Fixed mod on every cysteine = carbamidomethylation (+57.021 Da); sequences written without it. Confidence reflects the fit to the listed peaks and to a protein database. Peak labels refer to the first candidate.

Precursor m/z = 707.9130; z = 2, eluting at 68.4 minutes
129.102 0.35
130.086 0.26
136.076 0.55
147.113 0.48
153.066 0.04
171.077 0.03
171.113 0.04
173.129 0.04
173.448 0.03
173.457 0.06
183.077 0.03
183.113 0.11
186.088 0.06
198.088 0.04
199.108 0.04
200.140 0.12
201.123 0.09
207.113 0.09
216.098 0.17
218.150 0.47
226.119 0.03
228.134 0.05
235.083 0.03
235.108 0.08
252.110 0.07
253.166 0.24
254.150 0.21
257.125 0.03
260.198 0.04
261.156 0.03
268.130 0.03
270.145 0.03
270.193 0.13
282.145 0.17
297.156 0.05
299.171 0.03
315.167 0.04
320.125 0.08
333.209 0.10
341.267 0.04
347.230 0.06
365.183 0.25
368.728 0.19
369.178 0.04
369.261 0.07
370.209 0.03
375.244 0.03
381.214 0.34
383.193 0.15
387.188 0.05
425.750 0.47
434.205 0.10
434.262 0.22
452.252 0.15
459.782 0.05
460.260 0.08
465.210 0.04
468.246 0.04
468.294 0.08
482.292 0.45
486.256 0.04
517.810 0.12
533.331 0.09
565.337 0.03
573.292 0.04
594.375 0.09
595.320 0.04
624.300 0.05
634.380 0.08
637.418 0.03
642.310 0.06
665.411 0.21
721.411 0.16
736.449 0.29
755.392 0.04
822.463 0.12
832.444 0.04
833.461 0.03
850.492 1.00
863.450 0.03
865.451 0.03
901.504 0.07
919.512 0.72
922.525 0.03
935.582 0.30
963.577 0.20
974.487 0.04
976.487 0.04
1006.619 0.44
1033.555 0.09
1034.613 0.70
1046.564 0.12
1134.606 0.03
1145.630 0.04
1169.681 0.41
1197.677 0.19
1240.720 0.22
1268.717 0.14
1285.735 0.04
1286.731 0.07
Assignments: y1 147.113, y2 218.150, y3 381.214, y4 452.252, y5 565.337, y11 1046.564, y12 1145.630, b2 270.193, b3 369.261, b6 594.375, b7 665.411, b7^2 333.209, b8 736.449, b8^2 368.728, b9 850.492, b9^2 425.750, b10 963.577, b10^2 482.292, b11 1034.613, b11^2 517.810, b12 1197.677, b13 1268.717, y1-H2O 129.102, y1-NH3 130.086, y2-H2O 200.140, y2-NH3 201.123, b2-NH3 253.166, b9-NH3 833.461, a3 341.267, a7 637.418, a10 935.582, a11 1006.619, a12 1169.681, a13 1240.720, int. AN 186.088, int. AY-CO 207.113, int. PGA 226.119, int. NL 228.134, int. AY 235.108, int. VPG 254.150, int. AAN 257.125, int. PGAA 297.156, int. ANL 299.171, int. AANL 370.209, imm(Y) 136.076
Best hit: LRVPGAAANLAYAK
Reliability: 99%
Alternatives: -
Elemental formula: C64H107N19O17
Mass error: +1.6 ppm
Intensity explained: 69%
Bonds covered: 10 of 13
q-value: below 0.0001
Source protein: Sialic acid-binding periplasmic protein SiaP (siaP, D5RBC6)
Taxon: Fusobacterium nucleatum
Observed mass: 1413.811 Da

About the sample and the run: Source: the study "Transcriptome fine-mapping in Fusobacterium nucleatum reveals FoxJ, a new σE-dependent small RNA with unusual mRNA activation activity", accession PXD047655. Species sampled: Fusobacterium nucleatum subsp. nucleatum ATCC 23726. The sample: strain: ATCC 23726; material: cells; genome: NZ_CP028109.1. Protein cleavage by trypsin. The instrument was Orbitrap Fusion, and the fragmentation method was HCD.